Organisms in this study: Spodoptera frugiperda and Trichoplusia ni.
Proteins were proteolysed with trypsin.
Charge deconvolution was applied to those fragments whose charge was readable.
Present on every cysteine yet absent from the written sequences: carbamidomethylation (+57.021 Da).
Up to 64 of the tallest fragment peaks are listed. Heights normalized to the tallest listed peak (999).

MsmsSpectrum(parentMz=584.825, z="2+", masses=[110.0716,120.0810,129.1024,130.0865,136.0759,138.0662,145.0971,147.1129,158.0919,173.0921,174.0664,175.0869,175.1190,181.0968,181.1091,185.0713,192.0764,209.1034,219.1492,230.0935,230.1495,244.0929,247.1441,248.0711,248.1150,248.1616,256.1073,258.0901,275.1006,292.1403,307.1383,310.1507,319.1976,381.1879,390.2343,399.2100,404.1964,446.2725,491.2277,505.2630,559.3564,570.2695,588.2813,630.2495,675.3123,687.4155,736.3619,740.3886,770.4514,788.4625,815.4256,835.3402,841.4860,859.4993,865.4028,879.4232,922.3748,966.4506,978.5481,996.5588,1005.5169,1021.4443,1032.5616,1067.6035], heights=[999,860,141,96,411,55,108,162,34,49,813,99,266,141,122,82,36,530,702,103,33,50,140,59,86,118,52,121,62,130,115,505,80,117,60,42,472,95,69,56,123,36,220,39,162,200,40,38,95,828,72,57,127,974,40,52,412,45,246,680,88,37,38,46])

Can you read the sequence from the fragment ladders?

The neutral mass is 1167.635 Da for the 2+ precursor at m/z 584.825.

The y ions, taken from the C-terminus, build up from water plus a proton (19.018):
y1 175.1190: +156.1012 = R
y? 446.2725: +271.1535 = a gap that this step does not resolve
y? 559.3564: +113.0839 = L/I
y? 687.4155: +128.0591 = Q
y? 788.4625: +101.0470 = T
y? 859.4993: +71.0368 = A
y? 996.5588: +137.0595 = H
y? 1067.6035: +71.0447 = A
Between the last y ion and the whole peptide (MH+): 101.04 = T

b series, N-terminal residue first, counted from a proton (1.007):
b2 173.0921: +172.0848 = perhaps A + T (order unknown)
b3 310.1507: +137.0586 = H
b4 381.1879: +71.0372 = A

Putting the steps together: TAHATQL{271.1535}R. This is not a full sequence. L is written for L/I.

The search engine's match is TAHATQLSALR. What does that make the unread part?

The gap of 271.1535 is SAL, calculated 271.153.
The peptide's calculated mass is 1167.636 Da.

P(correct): 99%
Fragment ions: 110.0716 (imm(H)), 859.4993 (y8), 788.4625 (y7), 996.5588 (y9), 209.1034 (internal-AH), 310.1507 (b3), 175.1190 (y1), 978.5481 (y9-18), 687.4155 (y6), 292.1403 (b3-18), 841.4860 (y8-18), 559.3564 (y5), 181.1091 (internal-AH-28), 381.1879 (b4), 145.0971 (a2), 446.2725 (y4), 770.4514 (y7-18), 173.0921 (b2), 1067.6035 (y10), 158.0919 (y1-17)